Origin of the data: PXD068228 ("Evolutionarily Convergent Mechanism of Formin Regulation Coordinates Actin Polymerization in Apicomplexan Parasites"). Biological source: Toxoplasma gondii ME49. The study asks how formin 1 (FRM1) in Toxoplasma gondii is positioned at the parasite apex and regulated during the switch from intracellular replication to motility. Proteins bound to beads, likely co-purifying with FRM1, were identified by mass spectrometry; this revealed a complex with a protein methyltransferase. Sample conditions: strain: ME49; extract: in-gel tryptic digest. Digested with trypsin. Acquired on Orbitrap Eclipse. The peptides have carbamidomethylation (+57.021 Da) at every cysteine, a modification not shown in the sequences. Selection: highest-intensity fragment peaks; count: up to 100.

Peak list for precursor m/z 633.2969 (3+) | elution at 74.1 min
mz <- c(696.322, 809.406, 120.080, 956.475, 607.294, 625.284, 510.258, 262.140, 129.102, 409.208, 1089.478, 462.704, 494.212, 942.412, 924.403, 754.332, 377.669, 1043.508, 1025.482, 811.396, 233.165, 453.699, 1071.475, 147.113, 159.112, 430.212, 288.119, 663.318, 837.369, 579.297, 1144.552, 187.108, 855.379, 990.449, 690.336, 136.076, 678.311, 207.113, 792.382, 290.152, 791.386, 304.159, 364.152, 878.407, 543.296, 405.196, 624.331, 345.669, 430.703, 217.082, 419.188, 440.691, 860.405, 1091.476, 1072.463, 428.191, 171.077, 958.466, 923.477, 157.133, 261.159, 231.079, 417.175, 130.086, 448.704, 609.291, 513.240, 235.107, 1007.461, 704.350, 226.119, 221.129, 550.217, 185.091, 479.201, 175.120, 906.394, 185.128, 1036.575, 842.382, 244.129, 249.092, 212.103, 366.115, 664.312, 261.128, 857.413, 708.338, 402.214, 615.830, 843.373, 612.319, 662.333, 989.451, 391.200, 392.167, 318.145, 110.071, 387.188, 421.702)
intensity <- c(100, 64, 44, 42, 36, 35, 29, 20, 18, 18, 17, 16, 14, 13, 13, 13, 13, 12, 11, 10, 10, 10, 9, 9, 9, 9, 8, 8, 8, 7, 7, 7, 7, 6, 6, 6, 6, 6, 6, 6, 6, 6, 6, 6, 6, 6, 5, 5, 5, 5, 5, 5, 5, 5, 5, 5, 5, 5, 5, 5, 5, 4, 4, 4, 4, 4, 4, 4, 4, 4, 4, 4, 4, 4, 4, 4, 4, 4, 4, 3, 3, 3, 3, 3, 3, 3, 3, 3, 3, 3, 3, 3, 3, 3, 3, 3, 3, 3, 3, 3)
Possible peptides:
1. KSM[+15.9949]MIM[+15.9949]TSFIADTFDK | 60%
2. KSMM[+15.9949]IM[+15.9949]TSFIADTFDK | 40%
Positional isomers that this scan does not fully resolve.
Measured neutral mass: 1896.869 Da
Peak annotations (best match):
y1	147.113
y2	262.140
y3	409.208
y4	510.258
y5	625.284
y6	696.322
y7	809.406
y8	956.475
y9	1043.508
y10	1144.552
b4	494.212
b5	607.294
b6	754.332
b6++	377.669
b7	855.379
b7++	428.191
b8	942.412
b9	1089.478
y1-H2O	129.102
y1-NH3	130.086
y2-H2O	244.129
y3-H2O	391.200
y6-H2O	678.311
y7-NH3	792.382
b4-CH4SO	430.212
b5-CH4SO	543.296
b6-CH4SO	690.336
b7-CH4SO	791.386
b7-H2O	837.369
b7-H2O++	419.188
b8-CH4SO	878.407
b8-H2O	924.403
b8-H2O++	462.704
b9-CH4SO	1025.482
b9-H2O	1071.475
b9-NH3	1072.463
a5	579.297
int. IA-CO	157.133
int. IA	185.128
int. SF-CO	207.113
int. DT	217.082
int. M[+15.9949]T-H2O	231.079
int. FI-CO	233.165
int. SF	235.107
int. M[+15.9949]T	249.092
int. IM[+15.9949]	261.128
int. FI	261.159
int. ADT	288.119
int. DTF	364.152
int. SM[+15.9949]M	366.115
int. M[+15.9949]MI	392.167
int. SM[+15.9949]MI	479.201
imm(F)	120.080